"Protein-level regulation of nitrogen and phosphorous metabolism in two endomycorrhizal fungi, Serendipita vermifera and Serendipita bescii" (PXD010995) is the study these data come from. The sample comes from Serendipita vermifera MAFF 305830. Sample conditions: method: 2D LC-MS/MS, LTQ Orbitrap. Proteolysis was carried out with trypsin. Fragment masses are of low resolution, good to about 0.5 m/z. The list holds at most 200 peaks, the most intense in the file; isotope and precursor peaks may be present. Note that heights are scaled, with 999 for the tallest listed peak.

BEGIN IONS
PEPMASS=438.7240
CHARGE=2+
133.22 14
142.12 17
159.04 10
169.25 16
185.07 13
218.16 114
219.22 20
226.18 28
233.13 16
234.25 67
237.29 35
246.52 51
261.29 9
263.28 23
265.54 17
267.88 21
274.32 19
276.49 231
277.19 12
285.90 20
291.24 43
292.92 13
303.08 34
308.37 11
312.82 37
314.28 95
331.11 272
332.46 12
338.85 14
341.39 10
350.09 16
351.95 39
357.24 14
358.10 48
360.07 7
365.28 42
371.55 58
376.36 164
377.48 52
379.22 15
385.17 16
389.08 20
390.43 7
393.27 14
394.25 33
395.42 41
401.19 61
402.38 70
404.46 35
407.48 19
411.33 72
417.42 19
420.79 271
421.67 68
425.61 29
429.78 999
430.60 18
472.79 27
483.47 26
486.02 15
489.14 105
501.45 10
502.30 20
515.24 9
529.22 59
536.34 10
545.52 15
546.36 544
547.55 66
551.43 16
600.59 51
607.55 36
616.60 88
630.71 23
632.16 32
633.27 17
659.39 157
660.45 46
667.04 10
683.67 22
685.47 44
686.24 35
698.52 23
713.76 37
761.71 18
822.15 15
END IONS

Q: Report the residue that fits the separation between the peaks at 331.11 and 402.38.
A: Gap of 71.27 observed, consistent with residue mass 71.04 for alanine (A).

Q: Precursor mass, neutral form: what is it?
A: Take the m/z, subtract 1.00728, multiply what remains by 2, and you get 875.433 Da.

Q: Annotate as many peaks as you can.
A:
y2 +RR	331.11
y3 +A	402.38
b3 +DEM	376.36
b5 +VA	546.36
y2-NH3	314.28
b3-H2O	358.10
b6-NH3	685.47
precursor-H2O++	429.78
b3 isotope	377.48
b5 isotope	547.55

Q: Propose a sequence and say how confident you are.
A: DEMVARR - fairly confident

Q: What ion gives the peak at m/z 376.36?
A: m/z 376.36 is due to b3, that is, the first 3 residues (DEM), charge 1+.